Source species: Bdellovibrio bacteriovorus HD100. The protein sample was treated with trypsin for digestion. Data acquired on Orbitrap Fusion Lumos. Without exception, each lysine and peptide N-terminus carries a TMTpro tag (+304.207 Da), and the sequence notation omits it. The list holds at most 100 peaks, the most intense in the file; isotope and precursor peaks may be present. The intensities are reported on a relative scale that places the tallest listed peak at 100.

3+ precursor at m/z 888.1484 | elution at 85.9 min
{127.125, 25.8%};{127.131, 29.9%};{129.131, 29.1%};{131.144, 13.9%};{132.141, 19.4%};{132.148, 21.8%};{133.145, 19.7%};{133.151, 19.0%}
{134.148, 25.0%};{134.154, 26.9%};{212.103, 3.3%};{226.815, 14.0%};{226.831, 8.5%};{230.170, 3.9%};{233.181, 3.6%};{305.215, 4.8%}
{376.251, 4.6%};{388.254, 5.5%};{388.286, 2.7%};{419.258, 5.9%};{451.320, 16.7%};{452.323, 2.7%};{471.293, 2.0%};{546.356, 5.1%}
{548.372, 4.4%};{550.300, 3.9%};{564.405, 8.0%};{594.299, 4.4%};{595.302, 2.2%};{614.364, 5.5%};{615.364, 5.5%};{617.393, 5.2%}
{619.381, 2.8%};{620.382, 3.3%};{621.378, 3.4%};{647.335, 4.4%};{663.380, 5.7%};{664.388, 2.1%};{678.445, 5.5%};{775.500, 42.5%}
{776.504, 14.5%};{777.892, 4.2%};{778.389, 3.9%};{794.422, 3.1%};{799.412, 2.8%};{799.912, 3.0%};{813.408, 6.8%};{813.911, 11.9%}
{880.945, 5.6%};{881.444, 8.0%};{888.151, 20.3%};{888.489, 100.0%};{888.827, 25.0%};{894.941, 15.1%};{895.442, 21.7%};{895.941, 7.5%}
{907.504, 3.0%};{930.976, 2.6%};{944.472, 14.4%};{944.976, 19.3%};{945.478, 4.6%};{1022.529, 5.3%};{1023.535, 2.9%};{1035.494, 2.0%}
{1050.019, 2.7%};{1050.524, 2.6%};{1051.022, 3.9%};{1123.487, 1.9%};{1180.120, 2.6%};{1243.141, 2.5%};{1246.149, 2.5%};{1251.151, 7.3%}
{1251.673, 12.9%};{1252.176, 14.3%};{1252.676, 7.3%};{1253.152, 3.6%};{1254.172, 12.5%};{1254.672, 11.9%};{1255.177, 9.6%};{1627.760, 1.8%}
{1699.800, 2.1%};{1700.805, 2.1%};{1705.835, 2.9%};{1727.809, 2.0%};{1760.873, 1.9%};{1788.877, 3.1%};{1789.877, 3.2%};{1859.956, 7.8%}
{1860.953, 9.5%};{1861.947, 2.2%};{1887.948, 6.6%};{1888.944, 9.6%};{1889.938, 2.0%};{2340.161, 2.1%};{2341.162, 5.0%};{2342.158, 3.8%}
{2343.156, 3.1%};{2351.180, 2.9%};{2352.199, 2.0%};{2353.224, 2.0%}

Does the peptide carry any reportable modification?
No modification to report.

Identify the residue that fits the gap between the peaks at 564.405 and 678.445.
gap=114.040; residue=asparagine (N); residue mass=114.043

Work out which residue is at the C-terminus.
It is lysine (K).

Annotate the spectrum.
{"451.320": "y1+ +K", "564.405": "y2+ +L", "678.445": "y3+ +N", "775.500": "y4+ +P", "388.254": "y4++", "419.258": "b1+ +N", "550.300": "b2+ +M", "663.380": "b3+ +L", "794.422": "b4+ +M", "907.504": "b5+ +L", "1022.529": "b6+ +D", "647.335": "b8++ +RD", "777.892": "b10++ +FN", "813.408": "b11++ +A", "1788.877": "b12+ +Y", "894.941": "b12++", "1887.948": "b13+ +V", "944.472": "b13++", "1050.019": "b15++ +PN", "1760.873": "a12+", "1859.956": "a13+", "888.151": "precursor+++", "305.215": "whole tag", "127.125": "reporter", "127.131": "reporter", "129.131": "reporter", "131.144": "reporter", "132.141": "reporter", "132.148": "reporter", "133.145": "reporter", "133.151": "reporter", "134.148": "reporter", "134.154": "reporter", "452.323": "y1+ M+1", "664.388": "b3+ M+1", "776.504": "y4+ M+1", "778.389": "b10++ M+1", "813.911": "b11++ M+1", "895.442": "b12++ M+1", "895.941": "b12++ M+2", "944.976": "b13++ M+1", "945.478": "b13++ M+2", "1023.535": "b6+ M+1", "1050.524": "b15++ M+1", "1051.022": "b15++ M+2", "1789.877": "b12+ M+1", "1860.953": "a13+ M+1", "1861.947": "a13+ M+2", "1888.944": "b13+ M+1", "1889.938": "b13+ M+2"}

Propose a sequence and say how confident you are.
NMLMLDRDFNAYVPNLK [99%]

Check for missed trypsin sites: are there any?
Missed sites: 1, after R7.

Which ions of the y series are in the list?
y1, y2, y3 and y4.